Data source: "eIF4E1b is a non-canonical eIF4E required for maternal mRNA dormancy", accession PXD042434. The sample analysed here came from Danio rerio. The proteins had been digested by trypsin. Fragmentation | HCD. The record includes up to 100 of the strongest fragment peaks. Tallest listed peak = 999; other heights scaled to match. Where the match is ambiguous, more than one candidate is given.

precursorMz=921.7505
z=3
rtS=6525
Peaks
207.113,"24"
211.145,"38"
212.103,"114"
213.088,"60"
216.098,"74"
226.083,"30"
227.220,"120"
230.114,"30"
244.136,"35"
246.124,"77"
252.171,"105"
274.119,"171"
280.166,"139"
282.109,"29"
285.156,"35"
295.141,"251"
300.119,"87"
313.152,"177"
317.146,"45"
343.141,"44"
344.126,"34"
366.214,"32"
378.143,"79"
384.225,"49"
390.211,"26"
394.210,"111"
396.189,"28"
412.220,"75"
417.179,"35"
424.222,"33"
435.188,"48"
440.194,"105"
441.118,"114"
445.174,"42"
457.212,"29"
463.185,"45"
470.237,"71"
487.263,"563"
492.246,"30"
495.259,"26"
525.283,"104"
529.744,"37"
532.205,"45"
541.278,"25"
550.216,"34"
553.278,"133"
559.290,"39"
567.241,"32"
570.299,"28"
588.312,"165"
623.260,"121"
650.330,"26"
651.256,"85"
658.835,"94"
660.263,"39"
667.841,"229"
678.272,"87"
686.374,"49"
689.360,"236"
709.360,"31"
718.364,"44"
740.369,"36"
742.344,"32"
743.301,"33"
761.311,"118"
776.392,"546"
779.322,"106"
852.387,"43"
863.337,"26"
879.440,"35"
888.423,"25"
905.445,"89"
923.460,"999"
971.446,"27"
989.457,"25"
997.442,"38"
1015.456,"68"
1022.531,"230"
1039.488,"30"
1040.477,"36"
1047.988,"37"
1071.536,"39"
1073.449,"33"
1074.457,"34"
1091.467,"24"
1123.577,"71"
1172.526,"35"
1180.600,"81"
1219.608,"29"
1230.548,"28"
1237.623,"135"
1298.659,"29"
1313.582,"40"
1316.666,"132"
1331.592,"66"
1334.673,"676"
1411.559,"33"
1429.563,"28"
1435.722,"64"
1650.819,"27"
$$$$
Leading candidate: SWS(+79.97)PLPDSYSQTPGGTVFSTTPGGTR - 98%
PTMs: phosphorylation on S3
Elemental formula: C118H176N31O44P
Precursor error: +2.6 ppm
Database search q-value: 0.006
From protein: Eukaryotic translation initiation factor 4E-binding protein 3 (eif4ebp3, Q5U3D2)
Taxon: Danio rerio
Measured neutral mass: 2762.230 Da
Interpreted peaks: 211.145 = internal PL, 212.103 = internal PGG, 213.088 = internal PD, 216.098 = internal SQ, 230.114 = internal QT, 244.136 = y5^2, 246.124 = a2, 274.119 = b2, 282.109 = internal PDS-18, 300.119 = internal PDS, 313.152 = internal TPGG, 317.146 = internal SQT, 343.141 = b3-98, 378.143 = internal S(+79.97)PL, 390.211 = y4, 412.220 = internal PGGTV, 440.194 = b4-98, 441.118 = b3, 463.185 = internal PDSY, 470.237 = y5-17, 487.263 = y5, 550.216 = internal PDSYS, 553.278 = b5-98, 559.290 = internal PGGTVF, 570.299 = y6-18, 588.312 = y6, 623.260 = a5, 650.330 = b6-98, 651.256 = b5, 658.835 = y14-18^2, 667.841 = y14^2, 678.272 = internal PDSYSQ, 689.360 = y7, 709.360 = y15-18^2, 718.364 = y15^2, 776.392 = y8, 852.387 = b8-98, 863.337 = b7, 905.445 = y9-18, 923.460 = y9, 1015.456 = b9-98, 1022.531 = y10, 1047.988 = y21-18^2, 1123.577 = y11, 1180.600 = y12, 1219.608 = y13-18, 1230.548 = b11-98, 1237.623 = y13, 1316.666 = y14-18, 1331.592 = b12-98, 1334.673 = y14, 1411.559 = b12-18, 1429.563 = b12, 1435.722 = y15, 1650.819 = y17